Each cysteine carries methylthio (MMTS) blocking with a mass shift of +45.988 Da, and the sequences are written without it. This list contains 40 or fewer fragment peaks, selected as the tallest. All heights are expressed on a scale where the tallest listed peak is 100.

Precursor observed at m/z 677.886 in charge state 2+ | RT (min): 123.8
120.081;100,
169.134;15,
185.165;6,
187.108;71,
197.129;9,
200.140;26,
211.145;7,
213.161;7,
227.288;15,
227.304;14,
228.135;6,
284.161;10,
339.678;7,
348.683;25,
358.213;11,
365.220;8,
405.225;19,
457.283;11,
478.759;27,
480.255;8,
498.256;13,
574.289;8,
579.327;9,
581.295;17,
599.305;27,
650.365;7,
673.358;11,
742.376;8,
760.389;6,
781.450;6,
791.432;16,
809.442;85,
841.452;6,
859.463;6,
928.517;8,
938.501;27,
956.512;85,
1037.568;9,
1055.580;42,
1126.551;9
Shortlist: {"PVSVDTPLFVIAP": "high"}
Chemical formula: C65H103N13O18 | Calculated mass: 1353.7544 Da | Bonds covered: 8 of 12 | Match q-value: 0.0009 | Precursor neutral mass: 1353.757 Da
Peak assignments:
120.081;100 [F immonium],
169.134;15 [a2],
185.165;6 [internal VI-CO],
187.108;71 [y2],
197.129;9 [b2],
200.140;26 [unassigned],
211.145;7 [internal PL],
213.161;7 [internal VI],
227.288;15 [unassigned],
227.304;14 [unassigned],
228.135;6 [unassigned],
284.161;10 [b3],
339.678;7 [unassigned],
348.683;25 [unassigned],
358.213;11 [internal PLF],
365.220;8 [b4-H2O],
405.225;19 [unassigned],
457.283;11 [internal PLFV],
478.759;27 [unassigned],
480.255;8 [unassigned],
498.256;13 [b5],
574.289;8 [unassigned],
579.327;9 [unassigned],
581.295;17 [b6-H2O],
599.305;27 [b6],
650.365;7 [unassigned],
673.358;11 [unassigned],
742.376;8 [unassigned],
760.389;6 [unassigned],
781.450;6 [a8],
791.432;16 [b8-H2O],
809.442;85 [b8],
841.452;6 [unassigned],
859.463;6 [unassigned],
928.517;8 [a9],
938.501;27 [b9-H2O],
956.512;85 [b9],
1037.568;9 [b10-H2O],
1055.580;42 [b10],
1126.551;9 [unassigned]

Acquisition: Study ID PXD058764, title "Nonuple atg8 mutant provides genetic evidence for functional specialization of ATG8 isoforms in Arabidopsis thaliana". The sample under study is from Arabidopsis thaliana. Digestion was done with trypsin. Instrument = Orbitrap Exploris 480; fragmentation = HCD.